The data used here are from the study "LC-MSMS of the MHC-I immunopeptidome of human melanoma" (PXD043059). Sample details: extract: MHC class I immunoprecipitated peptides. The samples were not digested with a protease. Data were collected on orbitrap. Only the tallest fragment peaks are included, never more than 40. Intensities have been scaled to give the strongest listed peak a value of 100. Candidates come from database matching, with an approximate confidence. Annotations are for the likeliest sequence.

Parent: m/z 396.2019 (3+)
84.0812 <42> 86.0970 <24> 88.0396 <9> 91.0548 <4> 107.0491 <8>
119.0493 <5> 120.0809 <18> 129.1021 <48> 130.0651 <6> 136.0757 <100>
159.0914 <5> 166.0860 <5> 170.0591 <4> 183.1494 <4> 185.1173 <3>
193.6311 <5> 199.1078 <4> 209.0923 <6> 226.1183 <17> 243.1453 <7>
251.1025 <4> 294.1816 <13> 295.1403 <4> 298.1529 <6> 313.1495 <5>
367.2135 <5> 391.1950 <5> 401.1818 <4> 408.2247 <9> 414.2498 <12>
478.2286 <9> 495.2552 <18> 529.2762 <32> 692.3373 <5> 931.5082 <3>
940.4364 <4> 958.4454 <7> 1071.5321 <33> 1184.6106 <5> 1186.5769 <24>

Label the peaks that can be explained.
m/z 166.09: y(1) +F
m/z 294.18: y(2) +K
m/z 408.22: y(3) +N
m/z 495.26: y(4) +S
m/z 414.25: b(3) +KWV
m/z 529.28: b(4) +D
m/z 692.34: b(5) +Y
m/z 391.20: y(3)-NH3
m/z 478.23: y(4)-NH3
m/z 298.15: b(2)-NH3
m/z 243.15: int. NK
m/z 251.10: int. YS
m/z 401.18: int. WVD
m/z 84.08: imm. K-NH3
m/z 88.04: imm. D
m/z 120.08: imm. F
m/z 136.08: imm. Y
m/z 159.09: imm. W

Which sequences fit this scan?
1) KWVDYSNKF (prob. 0.99)

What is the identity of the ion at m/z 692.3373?
For m/z 692.3373, the assignment is b(5): the first 5 residues (KWVDY), charge 1+.

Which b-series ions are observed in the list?
b3, b4 and b5.